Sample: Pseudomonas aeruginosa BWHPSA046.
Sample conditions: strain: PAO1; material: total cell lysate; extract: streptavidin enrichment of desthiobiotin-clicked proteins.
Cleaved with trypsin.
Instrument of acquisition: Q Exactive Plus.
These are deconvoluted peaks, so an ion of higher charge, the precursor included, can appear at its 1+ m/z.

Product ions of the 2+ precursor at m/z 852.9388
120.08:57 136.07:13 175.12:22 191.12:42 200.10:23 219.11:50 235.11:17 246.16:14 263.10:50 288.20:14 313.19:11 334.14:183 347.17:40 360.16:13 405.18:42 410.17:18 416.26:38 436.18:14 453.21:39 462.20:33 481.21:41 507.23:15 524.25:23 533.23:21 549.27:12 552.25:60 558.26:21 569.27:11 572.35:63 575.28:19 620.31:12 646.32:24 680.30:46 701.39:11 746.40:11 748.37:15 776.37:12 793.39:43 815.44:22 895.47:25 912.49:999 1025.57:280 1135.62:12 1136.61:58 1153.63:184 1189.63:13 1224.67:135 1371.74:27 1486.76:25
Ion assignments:
mz,ion
175.12,y1
246.16,y2
416.26,y4
572.35,y6
701.39,y7
815.44,y8
912.49,y9
1025.57,y10
1153.63,y11
1224.67,y12
1371.74,y13
1486.76,y14
219.11,b2
334.14,b3
481.21,b4
552.25,b5
680.30,b6
793.39,b7
895.47,y9-NH3
1135.62,y11-H2O
1136.61,y11-NH3
776.37,b7-NH3
191.12,a2
453.21,a4
524.25,a5
200.10,int(AQ)
235.11,int(FD-CO)
263.10,int(FD)
313.19,int(AQL)
347.17,int(FAQ)
410.17,int(FDF)
462.20,int(DFAQ)
120.08,F immonium
Leading candidate: AFDFAQLPNEGVGLAR (very high)
Modified residues: none
Calculated monoisotopic mass: 1703.8631 Da
Explained intensity: 91%
Bond coverage: 12 of 15
Protein match: Phosphoenolpyruvate synthase (ppsA, Q02KR1)
Organism: Pseudomonas aeruginosa
Observed mass: 1703.863 Da
Residues the ladder does not order: A1-F2, G11-V12, G13-L14